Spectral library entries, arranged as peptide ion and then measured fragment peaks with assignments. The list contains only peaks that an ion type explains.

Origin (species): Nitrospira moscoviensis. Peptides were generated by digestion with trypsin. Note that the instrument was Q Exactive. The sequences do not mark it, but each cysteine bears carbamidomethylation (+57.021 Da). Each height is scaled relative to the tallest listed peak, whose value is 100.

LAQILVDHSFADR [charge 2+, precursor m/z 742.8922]
[110.071, 27] <immonium H>
[120.080, 16] <immonium F>
[157.133, 22] <a2>
[158.092, 4] <y1-NH3>
[175.118, 49] <y1>
[185.128, 32] <b2>
[185.164, 8] <int(LV-CO)>
[199.179, 7] <int(IL-CO)>
[200.102, 24] <int(AQ)>
[213.159, 10] <int(LV)>
[214.153, 13] <int(QI-CO)>
[227.174, 11] <int(IL)>
[242.149, 9] <int(QI)>
[285.190, 6] <a3>
[313.185, 100] <b3>
[355.232, 5] <int(QIL)>
[398.274, 8] <a4>
[426.269, 25] <b4>
[473.720, 5] <y8++>
[508.249, 5] <y4>
[539.352, 5] <b5>
[595.281, 17] <y5>
[641.825, 5] <y11-H2O++>
[642.321, 13] <y11-NH3++>
[732.338, 72] <y6>
[847.365, 51] <y7>
[929.406, 5] <y8-NH3>
[946.433, 50] <y8>
[1059.514, 49] <y9>
[1172.601, 21] <y10>
Confidence in the match: firm

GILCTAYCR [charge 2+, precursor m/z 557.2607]
[86.097, 100] <immonium L/I>
[112.087, 4] <immonium R-NH3>
[133.042, 9] <immonium C(cam)>
[136.075, 9] <immonium Y>
[143.117, 62] <a2>
[158.092, 3] <y1-NH3>
[171.112, 32] <b2>
[175.118, 17] <y1>
[246.126, 4] <int(LC-CO)>
[262.084, 3] <int(CT)>
[274.122, 8] <int(LC)>
[284.196, 8] <b3>
[285.127, 2] <y4++>
[318.122, 8] <y2-NH3>
[324.100, 2] <int(YC)>
[326.647, 4] <y5-H2O++>
[333.122, 3] <int(CTA)>
[335.148, 5] <y2>
[406.659, 2] <y6-H2O++>
[415.667, 2] <y6++>
[481.184, 5] <y3-NH3>
[498.210, 14] <y3>
[569.247, 20] <y4>
[652.287, 2] <y5-H2O>
[670.294, 44] <y5>
[812.310, 2] <y6-H2O>
[813.293, 2] <y6-NH3>
[830.324, 41] <y6>
[943.408, 17] <y7>
Confidence in the match: firm